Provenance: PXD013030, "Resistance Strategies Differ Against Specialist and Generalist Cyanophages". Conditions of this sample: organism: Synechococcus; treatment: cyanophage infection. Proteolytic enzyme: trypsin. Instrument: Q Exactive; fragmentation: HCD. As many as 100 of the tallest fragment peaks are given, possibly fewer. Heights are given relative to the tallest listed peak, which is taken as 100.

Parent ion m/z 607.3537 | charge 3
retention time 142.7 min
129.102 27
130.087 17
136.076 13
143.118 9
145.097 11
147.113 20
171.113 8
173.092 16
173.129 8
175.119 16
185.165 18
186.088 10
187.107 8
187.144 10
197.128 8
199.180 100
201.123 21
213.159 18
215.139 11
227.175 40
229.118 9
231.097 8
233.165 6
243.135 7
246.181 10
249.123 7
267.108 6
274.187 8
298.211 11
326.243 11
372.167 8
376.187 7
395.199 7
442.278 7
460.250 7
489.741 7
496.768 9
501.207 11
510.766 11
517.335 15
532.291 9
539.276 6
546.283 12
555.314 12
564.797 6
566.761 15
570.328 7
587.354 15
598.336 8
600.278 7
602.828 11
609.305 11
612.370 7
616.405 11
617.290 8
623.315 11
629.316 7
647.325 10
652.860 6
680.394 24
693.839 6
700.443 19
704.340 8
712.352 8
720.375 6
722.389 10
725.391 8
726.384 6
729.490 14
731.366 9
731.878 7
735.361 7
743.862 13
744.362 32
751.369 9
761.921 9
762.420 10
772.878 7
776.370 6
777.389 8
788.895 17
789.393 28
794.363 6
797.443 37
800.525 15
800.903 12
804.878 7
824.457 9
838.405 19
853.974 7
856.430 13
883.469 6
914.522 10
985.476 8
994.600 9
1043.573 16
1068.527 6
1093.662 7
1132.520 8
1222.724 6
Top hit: LIAYHEVGHALVGTLVK
Confidence: 0.65
Other candidates: LIAYHEVGHAIVGTLVK (prob. 0.35)
Precursor neutral mass: 1819.039 Da
Fragment assignments (top candidate): [(129.102, "y1-H2O"), (130.087, "y1-NH3"), (136.076, "immonium Y"), (147.113, "y1"), (199.180, "a2"), (227.175, "b2"), (246.181, "y2"), (298.211, "b3"), (372.167, "AYH internal"), (501.207, "AYHE internal"), (510.766, "b9++"), (517.335, "y5"), (546.283, "b10++"), (598.336, "b5"), (602.828, "b11++"), (616.405, "y6"), (680.394, "y13++"), (722.389, "b14-H2O++"), (729.490, "y7"), (761.921, "y14++"), (762.420, "y14++ M+1"), (797.443, "y15++"), (800.525, "y8"), (853.974, "y16++"), (883.469, "b8"), (994.600, "y10"), (1093.662, "y11"), (1222.724, "y12")]